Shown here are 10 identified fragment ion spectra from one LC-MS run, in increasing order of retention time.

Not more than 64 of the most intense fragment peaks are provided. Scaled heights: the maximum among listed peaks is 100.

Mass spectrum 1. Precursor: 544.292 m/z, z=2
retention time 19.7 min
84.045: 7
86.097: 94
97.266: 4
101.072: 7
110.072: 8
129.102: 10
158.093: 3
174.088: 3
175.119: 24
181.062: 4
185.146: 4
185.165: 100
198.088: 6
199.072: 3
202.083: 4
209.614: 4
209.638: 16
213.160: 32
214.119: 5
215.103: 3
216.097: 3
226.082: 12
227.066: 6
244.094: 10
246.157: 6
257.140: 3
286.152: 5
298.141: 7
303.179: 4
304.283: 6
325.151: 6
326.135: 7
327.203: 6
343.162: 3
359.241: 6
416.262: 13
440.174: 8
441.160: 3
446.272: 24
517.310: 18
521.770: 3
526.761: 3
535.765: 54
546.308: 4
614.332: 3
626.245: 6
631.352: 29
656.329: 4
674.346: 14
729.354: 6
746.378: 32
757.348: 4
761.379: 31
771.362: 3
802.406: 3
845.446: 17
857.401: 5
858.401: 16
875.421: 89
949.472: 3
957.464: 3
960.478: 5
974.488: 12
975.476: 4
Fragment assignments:
ion	m/z
imm. E-H2O	84.045
imm. L/I	86.097
imm. Q	101.072
y1-NH3	158.093
NS-CO internal	174.088
y1	175.119
a2	185.165
NS internal	202.083
b2	213.160
VN internal	214.119
y2-NH3	286.152
y2	303.179
b3	327.203
y3	416.262
y5-H2O	656.329
y5	674.346
y6	761.379
y7-NH3	858.401
y7	875.421
y8-NH3	957.464
y8	974.488
Sequence: IVNSEEIQR
Probability: 0.99
Probable co-eluting peptide: QDVDNASLAR/2 at m/z 544.77, with b2 244.094, y2 246.157, b3 343.162, y3 359.241, y4 446.272, y5 517.310, y6 631.352, y7 746.378, y8 845.446, y9 960.478

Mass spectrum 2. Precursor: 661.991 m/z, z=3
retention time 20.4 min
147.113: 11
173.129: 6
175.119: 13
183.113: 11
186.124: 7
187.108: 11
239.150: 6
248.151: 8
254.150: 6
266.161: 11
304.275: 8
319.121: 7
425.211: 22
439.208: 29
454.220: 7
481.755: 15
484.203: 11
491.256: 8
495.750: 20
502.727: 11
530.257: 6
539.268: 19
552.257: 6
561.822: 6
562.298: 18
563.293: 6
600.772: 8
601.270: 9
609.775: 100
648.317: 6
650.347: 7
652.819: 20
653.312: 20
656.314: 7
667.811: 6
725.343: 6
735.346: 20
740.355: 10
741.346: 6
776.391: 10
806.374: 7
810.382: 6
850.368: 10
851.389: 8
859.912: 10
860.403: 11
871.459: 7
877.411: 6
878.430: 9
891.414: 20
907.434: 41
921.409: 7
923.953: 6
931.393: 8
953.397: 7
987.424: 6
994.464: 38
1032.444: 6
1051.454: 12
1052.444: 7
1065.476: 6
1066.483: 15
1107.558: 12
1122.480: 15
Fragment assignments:
ion	m/z
y1	147.113
b2-H2O	248.151
b2	266.161
b7++	439.208
y7++	454.220
b8++	495.750
b9-H2O++	530.257
b9++	539.268
b5-NH3	563.293
y5	650.347
precursor-NH3+++	656.314
b11++	667.811
b6	740.355
b12++	741.346
y6	810.382
y14-NH3++	851.389
y14++	859.912
b7	877.411
y7	907.434
y15++	923.953
y8	994.464
y9	1107.558
Sequence: HKNVTC[Carbamidomethyl]HLSPC[Carbamidomethyl]FEQVK
Probability: 0.99

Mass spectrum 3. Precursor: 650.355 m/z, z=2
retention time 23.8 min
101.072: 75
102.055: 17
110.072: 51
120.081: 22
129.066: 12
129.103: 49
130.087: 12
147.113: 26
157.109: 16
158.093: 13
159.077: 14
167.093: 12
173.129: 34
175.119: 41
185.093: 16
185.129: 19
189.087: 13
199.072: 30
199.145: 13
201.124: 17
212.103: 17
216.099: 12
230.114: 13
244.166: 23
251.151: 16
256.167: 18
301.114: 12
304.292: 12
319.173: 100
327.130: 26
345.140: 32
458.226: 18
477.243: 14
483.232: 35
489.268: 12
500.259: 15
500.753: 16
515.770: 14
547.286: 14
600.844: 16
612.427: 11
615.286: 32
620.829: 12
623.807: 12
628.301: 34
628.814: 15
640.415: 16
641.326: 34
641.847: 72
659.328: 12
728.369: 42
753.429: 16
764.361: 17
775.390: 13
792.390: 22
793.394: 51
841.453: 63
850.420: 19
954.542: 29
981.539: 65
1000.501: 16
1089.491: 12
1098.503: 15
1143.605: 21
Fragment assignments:
ion	m/z
imm. E	102.055
y1-H2O	157.109
y1-NH3	158.093
y1	175.119
y3	319.173
y5	547.286
precursor-NH3++	641.847
b7	753.429
y7	775.390
b9	981.539
y11	1143.605
Sequence: RPGTLVEIDSGR
Probability: 0.90

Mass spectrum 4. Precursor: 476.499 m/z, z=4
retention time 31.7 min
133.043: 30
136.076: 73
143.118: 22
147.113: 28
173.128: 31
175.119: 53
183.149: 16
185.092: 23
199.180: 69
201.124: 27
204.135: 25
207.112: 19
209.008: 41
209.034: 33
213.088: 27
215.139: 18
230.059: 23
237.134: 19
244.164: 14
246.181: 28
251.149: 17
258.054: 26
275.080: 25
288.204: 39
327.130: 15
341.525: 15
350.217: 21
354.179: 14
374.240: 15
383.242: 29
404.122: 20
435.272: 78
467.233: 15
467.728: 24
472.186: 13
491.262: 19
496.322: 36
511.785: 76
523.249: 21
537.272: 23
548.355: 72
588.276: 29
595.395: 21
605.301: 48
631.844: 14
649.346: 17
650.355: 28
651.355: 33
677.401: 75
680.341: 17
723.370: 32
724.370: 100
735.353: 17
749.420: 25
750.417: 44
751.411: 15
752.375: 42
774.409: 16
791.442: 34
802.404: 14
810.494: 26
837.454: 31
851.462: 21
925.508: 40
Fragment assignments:
ion	m/z
y1	147.113
b4-H2O++	237.134
y2	246.181
PDN internal	327.130
y9+++	341.525
VLH internal	350.217
y3	383.242
b4	491.262
y4	496.322
y9++	511.785
b5-NH3	588.276
y5	595.395
b5	605.301
b6-NH3	735.353
b6	752.375
y7	810.494
y8	925.508
Sequence: KQSFNFEPDNTVLHVK
Probability: 0.99
Probable co-eluting peptide: C[Carbamidomethyl]NELFLR/2 at m/z 476.24, with y1 175.119, b2 275.080, y2 288.204, b3 404.122, y3 435.272, y4 548.355, y5 677.401, y6 791.442

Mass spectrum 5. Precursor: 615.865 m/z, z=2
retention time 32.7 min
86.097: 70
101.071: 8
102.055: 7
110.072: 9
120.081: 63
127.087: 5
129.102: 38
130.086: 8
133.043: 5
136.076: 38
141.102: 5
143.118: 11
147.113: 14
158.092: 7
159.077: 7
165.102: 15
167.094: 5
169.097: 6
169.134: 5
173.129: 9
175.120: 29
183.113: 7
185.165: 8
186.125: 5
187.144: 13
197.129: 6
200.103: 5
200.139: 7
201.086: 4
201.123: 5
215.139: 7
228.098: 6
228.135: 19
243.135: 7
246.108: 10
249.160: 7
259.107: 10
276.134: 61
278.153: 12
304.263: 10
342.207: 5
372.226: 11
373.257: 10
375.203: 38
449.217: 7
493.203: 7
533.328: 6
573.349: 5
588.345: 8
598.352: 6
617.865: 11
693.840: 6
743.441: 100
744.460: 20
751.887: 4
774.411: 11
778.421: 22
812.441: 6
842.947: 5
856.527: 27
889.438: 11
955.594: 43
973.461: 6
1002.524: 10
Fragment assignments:
ion	m/z
imm. L/I	86.097
imm. Q	101.071
imm. E	102.055
imm. F	120.081
y1-NH3	158.092
y1	175.120
LT-CO internal	187.144
LT-H2O internal	197.129
QV-CO internal	200.139
LT internal	215.139
QV internal	228.135
EL internal	243.135
b2-NH3	259.107
b2	276.134
y6++	372.226
b3	375.203
y9-H2O++	533.328
y6	743.441
y7	856.527
y8	955.594
Sequence: FQVIPELTKR
Probability: 0.90

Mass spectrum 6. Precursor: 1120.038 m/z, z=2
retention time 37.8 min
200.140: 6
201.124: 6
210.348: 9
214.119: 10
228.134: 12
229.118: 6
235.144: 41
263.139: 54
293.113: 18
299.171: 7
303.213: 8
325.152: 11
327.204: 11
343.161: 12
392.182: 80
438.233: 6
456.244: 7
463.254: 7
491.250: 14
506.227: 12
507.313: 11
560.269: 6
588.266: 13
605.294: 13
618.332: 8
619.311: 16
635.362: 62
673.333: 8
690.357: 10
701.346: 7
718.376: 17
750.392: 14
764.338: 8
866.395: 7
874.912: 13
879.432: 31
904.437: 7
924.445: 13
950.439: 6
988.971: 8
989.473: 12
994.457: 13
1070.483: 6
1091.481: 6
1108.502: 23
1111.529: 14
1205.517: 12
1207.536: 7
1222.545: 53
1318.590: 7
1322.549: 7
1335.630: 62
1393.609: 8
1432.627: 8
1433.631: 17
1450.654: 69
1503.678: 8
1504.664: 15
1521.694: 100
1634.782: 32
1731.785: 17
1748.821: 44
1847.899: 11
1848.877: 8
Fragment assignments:
ion	m/z
NL-CO internal	200.140
EV-CO internal	201.124
VN internal	214.119
NL internal	228.134
EV internal	229.118
a2	235.144
b2	263.139
YE internal	293.113
NLA internal	299.171
y2	303.213
EVN-H2O internal	325.152
VNL internal	327.204
EVN internal	343.161
b3	392.182
EVNL internal	456.244
a4	463.254
b4	491.250
YEVN internal	506.227
b5-NH3	588.266
b5	605.294
y5-NH3	618.332
y5	635.362
b6-NH3	701.346
b6	718.376
y6	750.392
y15-NH3++	866.395
y15++	874.912
y7	879.432
b8	904.437
y16++	924.445
y17++	988.971
y17++ M+1	989.473
y8	994.457
y9-NH3	1091.481
y9	1108.502
precursor-NH3++	1111.529
y10-NH3	1205.517
y10	1222.545
y11-NH3	1318.590
y11	1335.630
y12-NH3	1433.631
y12	1450.654
y13-H2O	1503.678
y13-NH3	1504.664
y13	1521.694
y14	1634.782
y15-NH3	1731.785
y15	1748.821
y16	1847.899
Sequence: VYEVNLADLNNDEDQGFRK
Probability: 0.99

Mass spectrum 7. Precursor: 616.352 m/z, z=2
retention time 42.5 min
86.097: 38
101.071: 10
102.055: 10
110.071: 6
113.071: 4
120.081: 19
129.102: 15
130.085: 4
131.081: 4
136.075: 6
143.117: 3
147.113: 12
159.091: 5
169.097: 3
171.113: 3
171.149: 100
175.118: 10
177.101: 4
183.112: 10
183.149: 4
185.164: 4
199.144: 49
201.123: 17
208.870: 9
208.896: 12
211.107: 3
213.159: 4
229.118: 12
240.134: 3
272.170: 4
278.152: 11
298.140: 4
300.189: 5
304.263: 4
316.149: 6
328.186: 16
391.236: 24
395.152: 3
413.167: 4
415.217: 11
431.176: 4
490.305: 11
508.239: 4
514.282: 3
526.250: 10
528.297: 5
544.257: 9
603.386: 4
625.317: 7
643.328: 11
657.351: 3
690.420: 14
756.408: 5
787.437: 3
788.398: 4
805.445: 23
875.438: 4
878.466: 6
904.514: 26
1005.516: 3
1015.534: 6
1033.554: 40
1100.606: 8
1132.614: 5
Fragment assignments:
ion	m/z
imm. L/I	86.097
imm. E	102.055
y1-H2O	129.102
y1-NH3	130.085
y1	147.113
a2	171.149
SL-H2O internal	183.112
LV-CO internal	185.164
b2	199.144
SL internal	201.123
VE-H2O internal	211.107
LV internal	213.159
VE internal	229.118
y2	278.152
DSL-H2O internal	298.140
a3	300.189
DSL internal	316.149
b3	328.186
y3	391.236
VDSL internal	415.217
EVDS internal	431.176
y4	490.305
y5	603.386
y6	690.420
y7-H2O	787.437
y7	805.445
y8	904.514
y9	1033.554
y10	1132.614
Sequence: VVEVDSLVLMK
Probability: 0.99

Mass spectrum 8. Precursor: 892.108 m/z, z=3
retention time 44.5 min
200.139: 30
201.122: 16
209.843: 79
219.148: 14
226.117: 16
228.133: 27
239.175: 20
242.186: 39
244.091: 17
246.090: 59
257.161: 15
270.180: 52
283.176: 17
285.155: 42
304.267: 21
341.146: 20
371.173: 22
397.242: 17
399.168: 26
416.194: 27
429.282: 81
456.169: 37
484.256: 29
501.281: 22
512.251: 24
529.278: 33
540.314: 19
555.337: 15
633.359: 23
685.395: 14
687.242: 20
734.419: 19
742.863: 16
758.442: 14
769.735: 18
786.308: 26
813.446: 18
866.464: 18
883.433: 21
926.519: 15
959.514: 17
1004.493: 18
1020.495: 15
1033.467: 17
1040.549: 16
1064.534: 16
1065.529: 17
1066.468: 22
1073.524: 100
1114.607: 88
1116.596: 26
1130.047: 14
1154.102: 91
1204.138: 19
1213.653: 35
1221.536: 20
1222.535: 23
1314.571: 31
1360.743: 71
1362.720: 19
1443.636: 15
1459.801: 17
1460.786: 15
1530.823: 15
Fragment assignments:
ion	m/z
PGK internal	283.176
PNE internal	341.146
b4-NH3	399.168
b4	416.194
y4	429.282
PNED internal	456.169
a5	501.281
b5-NH3	512.251
b5	529.278
y5-NH3	540.314
y6	685.395
y7	813.446
y8	926.519
y9-NH3	1040.549
y19-H2O++	1064.534
y19++	1073.524
y10	1114.607
y20++	1130.047
y11	1213.653
b12	1314.571
y12	1360.743
b13-H2O	1443.636
y13	1459.801
y14	1530.823
Sequence: GIMNLPNEDC[Carbamidomethyl]AVFVGMLQQQPGKK
Probability: 0.90

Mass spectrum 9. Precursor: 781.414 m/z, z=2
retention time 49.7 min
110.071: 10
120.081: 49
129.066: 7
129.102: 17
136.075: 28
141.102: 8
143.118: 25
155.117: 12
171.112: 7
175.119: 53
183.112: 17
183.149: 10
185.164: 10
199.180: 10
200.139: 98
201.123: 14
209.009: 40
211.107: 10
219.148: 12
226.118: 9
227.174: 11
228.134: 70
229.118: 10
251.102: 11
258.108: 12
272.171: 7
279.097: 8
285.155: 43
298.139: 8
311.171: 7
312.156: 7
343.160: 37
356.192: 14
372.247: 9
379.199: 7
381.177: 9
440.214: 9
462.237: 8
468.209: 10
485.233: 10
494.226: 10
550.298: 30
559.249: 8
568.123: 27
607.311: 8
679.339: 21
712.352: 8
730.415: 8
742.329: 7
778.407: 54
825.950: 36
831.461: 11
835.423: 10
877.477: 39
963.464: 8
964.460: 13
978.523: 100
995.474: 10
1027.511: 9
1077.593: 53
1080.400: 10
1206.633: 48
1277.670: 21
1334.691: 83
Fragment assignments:
ion	m/z
imm. F	120.081
GA internal	129.066
LG-CO internal	143.118
LG internal	171.112
y1	175.119
VT-H2O internal	183.112
a2	200.139
VT internal	201.123
b2-NH3	211.107
b2	228.134
EV internal	229.118
GAE internal	258.108
b3	285.155
b4	356.192
b5-NH3	468.209
b5	485.233
y4	550.298
y5	679.339
y6	778.407
y7	877.477
y8	978.523
y9	1077.593
y10	1206.633
y11	1277.670
y12	1334.691
Sequence: NLGAEVTVVEFLDR
Probability: 0.99

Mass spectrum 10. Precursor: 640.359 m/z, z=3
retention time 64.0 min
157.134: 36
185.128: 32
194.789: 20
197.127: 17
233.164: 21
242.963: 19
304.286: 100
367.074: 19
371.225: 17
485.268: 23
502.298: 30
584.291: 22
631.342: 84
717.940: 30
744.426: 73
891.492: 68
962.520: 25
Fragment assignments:
ion	m/z
a2	157.134
b2	185.128
y4-NH3	485.268
y4	502.298
y5	631.342
y6	744.426
y7	891.492
Sequence: ALLNPTSLFAFLEQNIK
Probability: 0.90

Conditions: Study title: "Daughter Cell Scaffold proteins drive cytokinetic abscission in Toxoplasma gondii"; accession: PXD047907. The sample was obtained from Toxoplasma gondii GT1. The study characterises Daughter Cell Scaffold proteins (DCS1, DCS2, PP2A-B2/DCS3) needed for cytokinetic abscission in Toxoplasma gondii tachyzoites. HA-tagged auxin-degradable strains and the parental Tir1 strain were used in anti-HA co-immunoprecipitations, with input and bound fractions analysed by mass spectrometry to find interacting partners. The sample: material: tachyzoites. Proteins were cut into peptides with trypsin. Measurements were performed with Q Exactive as the instrument.